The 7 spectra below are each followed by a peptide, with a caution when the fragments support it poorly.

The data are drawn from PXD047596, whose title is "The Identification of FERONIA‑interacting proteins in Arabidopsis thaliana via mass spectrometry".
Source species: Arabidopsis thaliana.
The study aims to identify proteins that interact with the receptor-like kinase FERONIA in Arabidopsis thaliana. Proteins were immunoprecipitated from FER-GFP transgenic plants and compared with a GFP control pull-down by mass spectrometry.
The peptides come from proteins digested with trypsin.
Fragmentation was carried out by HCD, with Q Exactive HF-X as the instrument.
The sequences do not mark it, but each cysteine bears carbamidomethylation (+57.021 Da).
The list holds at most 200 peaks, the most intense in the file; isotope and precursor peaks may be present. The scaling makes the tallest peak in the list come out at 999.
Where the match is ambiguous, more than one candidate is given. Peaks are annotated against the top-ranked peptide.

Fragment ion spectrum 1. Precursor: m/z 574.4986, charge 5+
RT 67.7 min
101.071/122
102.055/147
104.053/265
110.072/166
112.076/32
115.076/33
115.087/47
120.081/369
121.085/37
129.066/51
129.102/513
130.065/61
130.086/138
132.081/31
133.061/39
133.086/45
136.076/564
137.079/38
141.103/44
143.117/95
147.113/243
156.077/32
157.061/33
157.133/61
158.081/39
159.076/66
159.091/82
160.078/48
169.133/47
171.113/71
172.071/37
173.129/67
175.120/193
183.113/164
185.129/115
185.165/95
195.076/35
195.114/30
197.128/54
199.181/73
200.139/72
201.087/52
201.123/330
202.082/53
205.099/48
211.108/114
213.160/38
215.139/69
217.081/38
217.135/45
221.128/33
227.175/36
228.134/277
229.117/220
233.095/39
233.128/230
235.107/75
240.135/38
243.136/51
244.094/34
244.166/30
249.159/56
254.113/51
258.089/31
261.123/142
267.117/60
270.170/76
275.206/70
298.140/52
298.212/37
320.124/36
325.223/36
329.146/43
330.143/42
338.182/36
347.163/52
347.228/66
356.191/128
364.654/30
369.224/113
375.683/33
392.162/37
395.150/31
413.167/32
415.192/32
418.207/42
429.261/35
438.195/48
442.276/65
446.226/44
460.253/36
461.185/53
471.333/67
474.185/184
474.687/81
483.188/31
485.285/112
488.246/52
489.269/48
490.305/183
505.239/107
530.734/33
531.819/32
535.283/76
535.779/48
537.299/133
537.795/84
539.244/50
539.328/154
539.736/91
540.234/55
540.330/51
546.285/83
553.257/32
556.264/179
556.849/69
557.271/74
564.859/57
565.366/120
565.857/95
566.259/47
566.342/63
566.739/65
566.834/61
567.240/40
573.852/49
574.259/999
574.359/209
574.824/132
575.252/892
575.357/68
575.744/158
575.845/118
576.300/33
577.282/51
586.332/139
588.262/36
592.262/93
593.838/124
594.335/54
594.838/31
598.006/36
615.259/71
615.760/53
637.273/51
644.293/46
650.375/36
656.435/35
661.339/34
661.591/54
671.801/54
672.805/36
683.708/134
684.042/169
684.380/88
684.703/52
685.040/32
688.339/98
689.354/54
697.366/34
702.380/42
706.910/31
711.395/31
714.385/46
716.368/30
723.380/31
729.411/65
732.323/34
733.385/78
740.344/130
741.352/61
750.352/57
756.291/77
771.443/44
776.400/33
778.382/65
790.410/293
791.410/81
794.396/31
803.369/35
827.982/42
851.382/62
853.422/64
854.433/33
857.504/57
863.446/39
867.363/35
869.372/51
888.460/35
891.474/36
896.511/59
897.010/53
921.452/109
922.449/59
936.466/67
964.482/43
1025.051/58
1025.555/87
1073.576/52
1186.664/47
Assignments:
imm(E) 102.055
imm(M) 104.053
imm(H) 110.072
y1-18 129.102
y1-17 130.086
imm(Y) 136.076
imm(Y) M+1 137.079
y1 147.113
a2 200.139
b2-17 211.108
b2 228.134
y2 275.206
int(PVK) 325.223
int(PYM) 392.162
int(PCH) 395.150
y7^2+ 429.261
a4 460.253
y4 471.333
b4 488.246
y9^2+ 537.299
y10^2+ 593.838
y10^2+ M+1 594.335
y10^2+ M+2 594.838
y15^3+ 598.006
int(PCHIE) 637.273
y11^2+ 650.375
y17^3+ 683.708
y17^3+ M+1 684.042
y17^3+ M+2 684.380
y12^2+ 706.910
y6-18 711.395
y6 729.411
y13^2+ 771.443
y20^3+ 794.396
y14^2+ 827.982
y7 857.504
y15^2+ 896.511
y15^2+ M+1 897.010
y17^2+ 1025.051
y17^2+ M+1 1025.555
y9 1073.576
y10 1186.664
Call: INPYMSNPCHIELILSEKEEPVKK - 0.90
Share of listed intensity explained: 25%

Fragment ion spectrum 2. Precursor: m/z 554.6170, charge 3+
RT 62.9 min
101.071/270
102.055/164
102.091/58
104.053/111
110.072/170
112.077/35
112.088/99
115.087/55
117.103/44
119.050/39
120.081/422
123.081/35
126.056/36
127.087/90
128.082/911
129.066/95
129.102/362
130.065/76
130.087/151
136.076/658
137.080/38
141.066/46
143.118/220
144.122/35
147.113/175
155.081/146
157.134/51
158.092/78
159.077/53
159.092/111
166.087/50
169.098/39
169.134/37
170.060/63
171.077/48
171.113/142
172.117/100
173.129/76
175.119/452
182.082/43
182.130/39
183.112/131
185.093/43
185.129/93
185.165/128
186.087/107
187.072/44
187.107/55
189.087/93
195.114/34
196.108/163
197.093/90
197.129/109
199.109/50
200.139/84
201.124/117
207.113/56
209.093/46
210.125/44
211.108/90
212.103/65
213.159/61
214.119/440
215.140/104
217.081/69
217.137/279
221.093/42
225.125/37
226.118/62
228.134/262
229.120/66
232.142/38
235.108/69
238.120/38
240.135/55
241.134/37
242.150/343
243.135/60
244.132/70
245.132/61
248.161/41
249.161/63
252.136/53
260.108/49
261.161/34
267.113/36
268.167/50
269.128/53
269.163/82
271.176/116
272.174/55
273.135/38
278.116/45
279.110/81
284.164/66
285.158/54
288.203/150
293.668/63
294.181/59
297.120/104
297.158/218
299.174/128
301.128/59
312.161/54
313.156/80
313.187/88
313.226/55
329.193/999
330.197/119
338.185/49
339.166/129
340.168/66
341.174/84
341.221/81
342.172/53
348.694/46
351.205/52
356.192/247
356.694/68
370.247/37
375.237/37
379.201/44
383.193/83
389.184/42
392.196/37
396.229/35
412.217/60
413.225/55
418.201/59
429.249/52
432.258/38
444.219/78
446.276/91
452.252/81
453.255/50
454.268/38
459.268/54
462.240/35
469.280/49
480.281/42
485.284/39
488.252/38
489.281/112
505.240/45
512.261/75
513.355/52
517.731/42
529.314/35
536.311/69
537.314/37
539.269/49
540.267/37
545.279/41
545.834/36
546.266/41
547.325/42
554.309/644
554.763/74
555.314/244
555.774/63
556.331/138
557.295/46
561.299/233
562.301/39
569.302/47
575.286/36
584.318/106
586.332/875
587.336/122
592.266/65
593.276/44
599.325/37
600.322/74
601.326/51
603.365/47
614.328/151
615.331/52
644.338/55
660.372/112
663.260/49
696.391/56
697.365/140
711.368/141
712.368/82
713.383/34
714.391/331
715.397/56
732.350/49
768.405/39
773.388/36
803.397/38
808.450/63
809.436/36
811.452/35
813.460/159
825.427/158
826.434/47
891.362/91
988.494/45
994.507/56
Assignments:
imm(M) 104.053
imm(R-17) 112.088
imm(Y) 136.076
imm(Y) M+1 137.080
y1-17 158.092
y1 175.119
int(GGP) 212.103
a2 217.137
y2 232.142
b2 245.132
int(PGL) 268.167
y3-17 312.161
y3 329.193
y3 M+1 330.197
y7^2+ 356.192
y7^2+ M+1 356.694
int(PGLD) 383.193
b4 389.184
y4 444.219
b5 488.252
y5 557.295
b6 575.286
y6 614.328
y6 M+1 615.331
y7 711.368
y7 M+1 712.368
y8 768.405
y9 825.427
y9 M+1 826.434
y10 988.494
Call: MISGVSVYGGPGLDPGR - 0.90
Share of listed intensity explained: 22%

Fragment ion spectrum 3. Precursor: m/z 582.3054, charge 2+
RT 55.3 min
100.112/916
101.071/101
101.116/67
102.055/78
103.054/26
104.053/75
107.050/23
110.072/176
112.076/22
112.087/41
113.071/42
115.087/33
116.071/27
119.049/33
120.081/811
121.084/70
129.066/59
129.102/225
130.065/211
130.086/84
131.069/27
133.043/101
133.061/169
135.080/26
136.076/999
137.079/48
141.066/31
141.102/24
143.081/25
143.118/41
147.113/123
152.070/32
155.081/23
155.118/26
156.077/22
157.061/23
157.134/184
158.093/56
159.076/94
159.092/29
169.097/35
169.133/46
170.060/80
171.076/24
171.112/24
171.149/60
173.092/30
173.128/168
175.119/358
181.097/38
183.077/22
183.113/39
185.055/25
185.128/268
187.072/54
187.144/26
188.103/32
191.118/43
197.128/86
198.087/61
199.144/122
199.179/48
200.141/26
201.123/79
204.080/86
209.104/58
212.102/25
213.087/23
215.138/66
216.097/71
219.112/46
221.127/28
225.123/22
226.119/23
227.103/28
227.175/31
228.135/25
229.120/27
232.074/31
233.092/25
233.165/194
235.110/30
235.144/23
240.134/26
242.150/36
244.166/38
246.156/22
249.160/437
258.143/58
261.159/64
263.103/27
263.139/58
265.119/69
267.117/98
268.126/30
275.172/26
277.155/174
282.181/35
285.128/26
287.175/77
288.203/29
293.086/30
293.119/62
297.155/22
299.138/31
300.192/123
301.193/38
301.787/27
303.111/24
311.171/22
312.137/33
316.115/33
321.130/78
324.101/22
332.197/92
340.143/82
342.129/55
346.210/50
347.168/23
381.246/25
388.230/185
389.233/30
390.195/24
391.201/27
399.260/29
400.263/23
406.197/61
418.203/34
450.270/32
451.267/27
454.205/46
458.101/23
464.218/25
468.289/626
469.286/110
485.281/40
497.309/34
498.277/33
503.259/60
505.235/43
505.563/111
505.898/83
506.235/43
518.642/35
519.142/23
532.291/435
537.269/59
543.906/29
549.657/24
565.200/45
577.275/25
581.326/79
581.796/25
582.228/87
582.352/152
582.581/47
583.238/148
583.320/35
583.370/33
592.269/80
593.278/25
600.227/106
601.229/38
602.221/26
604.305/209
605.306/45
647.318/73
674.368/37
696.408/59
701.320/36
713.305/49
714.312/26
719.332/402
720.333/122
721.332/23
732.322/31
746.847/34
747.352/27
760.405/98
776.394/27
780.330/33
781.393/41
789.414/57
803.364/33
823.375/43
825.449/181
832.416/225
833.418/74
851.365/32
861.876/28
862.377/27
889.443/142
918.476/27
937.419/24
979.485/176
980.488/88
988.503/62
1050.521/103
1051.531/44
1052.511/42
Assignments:
imm(R-17) 112.087
imm(F) 120.081
imm(F) M+1 121.084
a2 157.134
y1-17 158.093
y1 175.119
b2 185.128
y2 246.156
b3 332.197
y4 388.230
y4 M+1 389.233
y5 503.259
y6 604.305
y6 M+1 605.306
y7-18 701.320
y7 719.332
y7 M+1 720.333
y7 M+2 721.332
y8 832.416
y8 M+1 833.418
y9 979.485
y9 M+1 980.488
y10 1050.521
y10 M+1 1051.531
Call: IAFLDTDAAAR - 0.99
Share of listed intensity explained: 23%

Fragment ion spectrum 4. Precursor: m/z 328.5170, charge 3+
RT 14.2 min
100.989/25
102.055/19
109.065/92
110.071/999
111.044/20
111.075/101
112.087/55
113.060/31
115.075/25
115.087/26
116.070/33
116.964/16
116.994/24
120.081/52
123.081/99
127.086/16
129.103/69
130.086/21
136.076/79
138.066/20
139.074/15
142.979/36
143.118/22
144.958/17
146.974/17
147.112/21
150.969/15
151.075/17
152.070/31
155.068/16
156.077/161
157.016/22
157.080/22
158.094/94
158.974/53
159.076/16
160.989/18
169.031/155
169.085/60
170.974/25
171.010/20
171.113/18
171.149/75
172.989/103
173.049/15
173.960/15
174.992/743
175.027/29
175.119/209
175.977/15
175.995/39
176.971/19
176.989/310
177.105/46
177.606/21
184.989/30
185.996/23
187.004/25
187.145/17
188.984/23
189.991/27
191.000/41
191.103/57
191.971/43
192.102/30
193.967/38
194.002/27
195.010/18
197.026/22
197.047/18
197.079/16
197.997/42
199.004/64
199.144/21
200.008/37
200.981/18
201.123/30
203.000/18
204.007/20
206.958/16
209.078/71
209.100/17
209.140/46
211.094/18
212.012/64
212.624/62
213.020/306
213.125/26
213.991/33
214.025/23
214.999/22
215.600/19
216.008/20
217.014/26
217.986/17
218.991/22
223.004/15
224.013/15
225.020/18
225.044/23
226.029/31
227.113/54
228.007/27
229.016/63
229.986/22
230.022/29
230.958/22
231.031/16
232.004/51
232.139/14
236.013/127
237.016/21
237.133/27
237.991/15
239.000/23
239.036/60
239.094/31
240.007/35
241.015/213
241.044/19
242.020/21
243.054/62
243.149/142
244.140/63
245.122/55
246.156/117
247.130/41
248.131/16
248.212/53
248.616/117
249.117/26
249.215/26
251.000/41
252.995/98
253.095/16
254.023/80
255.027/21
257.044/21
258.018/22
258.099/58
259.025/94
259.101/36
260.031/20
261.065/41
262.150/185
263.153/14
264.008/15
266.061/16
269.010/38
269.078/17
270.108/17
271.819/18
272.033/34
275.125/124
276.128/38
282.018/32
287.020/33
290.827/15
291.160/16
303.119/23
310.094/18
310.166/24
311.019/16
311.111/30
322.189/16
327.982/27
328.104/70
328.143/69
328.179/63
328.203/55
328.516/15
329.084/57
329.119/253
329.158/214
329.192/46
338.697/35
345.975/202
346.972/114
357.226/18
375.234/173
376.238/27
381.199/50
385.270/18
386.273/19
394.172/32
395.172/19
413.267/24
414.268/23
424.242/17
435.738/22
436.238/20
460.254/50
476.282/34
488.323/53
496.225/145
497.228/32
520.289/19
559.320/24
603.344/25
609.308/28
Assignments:
imm(H) 110.071
imm(H) M+1 111.075
imm(R-17) 112.087
y1-17 158.094
y1 175.119
b3^2+ 191.103
b2-17 227.113
b2 244.140
y2-17 245.122
b4^2+ 248.616
b4^2+ M+1 249.117
y2 262.150
y2 M+1 263.153
precursor^3+ 328.516
y3-18 357.226
y3 375.234
y3 M+1 376.238
b3 381.199
y4 488.323
b4 496.225
b4 M+1 497.228
y5 603.344
b5 609.308
Call: SRHDLISR - 0.99
Share of listed intensity explained: 24%

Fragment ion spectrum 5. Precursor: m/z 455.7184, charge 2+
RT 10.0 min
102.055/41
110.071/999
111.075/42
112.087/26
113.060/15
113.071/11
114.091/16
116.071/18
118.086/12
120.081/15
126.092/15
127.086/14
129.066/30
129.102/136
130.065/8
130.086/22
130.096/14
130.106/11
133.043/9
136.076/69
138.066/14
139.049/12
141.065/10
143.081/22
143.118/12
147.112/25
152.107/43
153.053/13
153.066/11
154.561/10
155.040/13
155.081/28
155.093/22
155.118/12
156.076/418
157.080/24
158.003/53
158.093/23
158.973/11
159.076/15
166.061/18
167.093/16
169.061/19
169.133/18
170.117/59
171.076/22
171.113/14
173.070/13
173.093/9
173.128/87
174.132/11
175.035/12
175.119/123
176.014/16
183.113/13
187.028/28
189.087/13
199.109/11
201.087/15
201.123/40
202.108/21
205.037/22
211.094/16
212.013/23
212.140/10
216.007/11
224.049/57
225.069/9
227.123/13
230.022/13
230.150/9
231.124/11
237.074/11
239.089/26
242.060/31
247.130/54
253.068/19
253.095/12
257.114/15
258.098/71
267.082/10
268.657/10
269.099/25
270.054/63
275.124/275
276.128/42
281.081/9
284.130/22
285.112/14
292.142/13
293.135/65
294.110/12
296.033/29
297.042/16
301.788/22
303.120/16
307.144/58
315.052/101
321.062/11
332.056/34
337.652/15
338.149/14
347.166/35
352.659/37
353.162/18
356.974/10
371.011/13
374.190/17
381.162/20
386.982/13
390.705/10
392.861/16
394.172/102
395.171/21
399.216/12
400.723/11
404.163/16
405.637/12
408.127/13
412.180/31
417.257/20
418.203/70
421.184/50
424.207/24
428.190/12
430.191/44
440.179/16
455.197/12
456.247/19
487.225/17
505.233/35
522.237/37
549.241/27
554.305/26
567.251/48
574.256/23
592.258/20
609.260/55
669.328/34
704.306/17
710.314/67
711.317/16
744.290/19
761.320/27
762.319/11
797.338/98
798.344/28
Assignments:
y1-18 129.102
y1-17 130.086
imm(C(cam)) 133.043
y1 147.112
a2 173.128
a2 M+1 174.132
b2-18 183.113
b2 201.123
y2 307.144
y3-17 404.163
y3 421.184
y4 522.237
y5 609.260
y6 710.314
y6 M+1 711.317
y7 797.338
y7 M+1 798.344
Call: ISTSTNCK - 0.90
Share of listed intensity explained: 14%

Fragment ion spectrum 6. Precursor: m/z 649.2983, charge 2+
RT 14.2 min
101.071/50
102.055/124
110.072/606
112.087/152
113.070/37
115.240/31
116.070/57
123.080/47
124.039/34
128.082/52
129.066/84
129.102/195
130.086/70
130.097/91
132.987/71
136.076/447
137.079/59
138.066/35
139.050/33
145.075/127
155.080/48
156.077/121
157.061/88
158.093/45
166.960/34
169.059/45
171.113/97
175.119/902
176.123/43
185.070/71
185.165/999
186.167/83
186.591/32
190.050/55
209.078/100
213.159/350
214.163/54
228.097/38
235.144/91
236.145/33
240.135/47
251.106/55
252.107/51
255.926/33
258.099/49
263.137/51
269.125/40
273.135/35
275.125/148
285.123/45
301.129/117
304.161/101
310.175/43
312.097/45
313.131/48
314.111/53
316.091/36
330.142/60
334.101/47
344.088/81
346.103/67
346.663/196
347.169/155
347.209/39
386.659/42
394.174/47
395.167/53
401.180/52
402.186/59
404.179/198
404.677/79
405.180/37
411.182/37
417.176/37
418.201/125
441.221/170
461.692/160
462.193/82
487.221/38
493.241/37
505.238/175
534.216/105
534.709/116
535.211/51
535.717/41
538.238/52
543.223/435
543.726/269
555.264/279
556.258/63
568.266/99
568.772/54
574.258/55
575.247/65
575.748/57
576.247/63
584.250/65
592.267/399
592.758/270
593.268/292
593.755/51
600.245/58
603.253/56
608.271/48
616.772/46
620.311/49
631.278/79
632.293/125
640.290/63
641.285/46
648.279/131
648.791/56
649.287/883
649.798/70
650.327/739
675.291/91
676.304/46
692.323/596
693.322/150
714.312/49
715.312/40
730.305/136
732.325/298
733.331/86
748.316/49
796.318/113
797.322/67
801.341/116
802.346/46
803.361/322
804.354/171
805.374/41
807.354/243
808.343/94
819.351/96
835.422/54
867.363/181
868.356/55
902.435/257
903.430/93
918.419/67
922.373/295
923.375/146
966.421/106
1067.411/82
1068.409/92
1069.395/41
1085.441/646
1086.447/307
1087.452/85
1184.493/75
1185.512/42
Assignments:
imm(E) 102.055
imm(H) 110.072
imm(R-17) 112.087
imm(Y) 136.076
imm(Y) M+1 137.079
y1-17 158.093
y1 175.119
y1 M+1 176.123
a2 185.165
a2 M+1 186.167
b2 213.159
b2 M+1 214.163
int(VY-28) 235.144
int(VY-28) M+1 236.145
int(VY) 263.137
y2 304.161
y5^2+ 346.663
y6^2+ 404.179
y6^2+ M+1 404.677
y6^2+ M+2 405.180
y3 441.221
y7^2+ 461.692
y7^2+ M+1 462.193
y8-18^2+ 534.216
y8-17^2+ 534.709
y8-17^2+ M+1 535.211
y8-17^2+ M+2 535.717
y4-17 538.238
y8^2+ 543.223
y8^2+ M+1 543.726
y4 555.264
y9-17^2+ 584.250
y9^2+ 592.758
precursor-18^2+ 640.290
y5-17 675.291
y5 692.323
y5 M+1 693.322
y6 807.354
y7 922.373
y7 M+1 923.375
y8-17 1068.409
y8 1085.441
y8 M+1 1086.447
y8 M+2 1087.452
Call: IVYDDHNHER - 0.99
Share of listed intensity explained: 48%

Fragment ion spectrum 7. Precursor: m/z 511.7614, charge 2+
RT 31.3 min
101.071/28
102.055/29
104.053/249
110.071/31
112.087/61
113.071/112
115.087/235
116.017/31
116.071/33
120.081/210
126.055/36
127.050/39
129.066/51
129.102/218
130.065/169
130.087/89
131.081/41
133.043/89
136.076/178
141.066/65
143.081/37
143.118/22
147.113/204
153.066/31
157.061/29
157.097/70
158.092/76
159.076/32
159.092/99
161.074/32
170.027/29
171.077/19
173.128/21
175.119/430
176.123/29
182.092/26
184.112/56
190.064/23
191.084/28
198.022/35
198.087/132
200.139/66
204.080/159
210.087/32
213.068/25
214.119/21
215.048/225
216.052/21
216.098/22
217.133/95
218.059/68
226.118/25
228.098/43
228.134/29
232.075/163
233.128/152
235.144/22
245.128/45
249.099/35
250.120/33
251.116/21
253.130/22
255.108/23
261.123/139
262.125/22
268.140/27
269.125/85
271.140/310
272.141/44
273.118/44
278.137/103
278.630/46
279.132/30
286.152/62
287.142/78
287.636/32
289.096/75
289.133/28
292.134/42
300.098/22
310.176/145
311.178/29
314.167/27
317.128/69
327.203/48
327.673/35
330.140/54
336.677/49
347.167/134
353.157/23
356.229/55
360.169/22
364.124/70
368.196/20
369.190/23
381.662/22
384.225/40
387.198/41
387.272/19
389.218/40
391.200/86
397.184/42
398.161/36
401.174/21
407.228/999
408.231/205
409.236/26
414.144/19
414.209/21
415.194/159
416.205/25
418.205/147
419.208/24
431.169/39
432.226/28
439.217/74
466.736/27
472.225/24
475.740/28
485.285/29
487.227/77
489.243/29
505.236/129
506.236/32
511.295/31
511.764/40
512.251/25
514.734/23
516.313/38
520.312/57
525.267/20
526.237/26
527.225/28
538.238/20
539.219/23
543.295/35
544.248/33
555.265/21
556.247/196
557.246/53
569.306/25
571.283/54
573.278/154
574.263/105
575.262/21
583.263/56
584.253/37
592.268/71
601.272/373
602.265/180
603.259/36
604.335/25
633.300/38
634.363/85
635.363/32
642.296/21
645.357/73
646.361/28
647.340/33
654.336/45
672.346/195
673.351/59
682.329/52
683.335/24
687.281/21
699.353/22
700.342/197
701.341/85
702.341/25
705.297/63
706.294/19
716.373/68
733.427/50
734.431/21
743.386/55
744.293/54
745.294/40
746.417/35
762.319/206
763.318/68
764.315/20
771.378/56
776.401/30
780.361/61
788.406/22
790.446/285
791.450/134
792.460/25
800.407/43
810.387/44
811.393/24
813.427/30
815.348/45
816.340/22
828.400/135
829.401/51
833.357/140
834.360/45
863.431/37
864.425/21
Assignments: no assignments
Call: unknown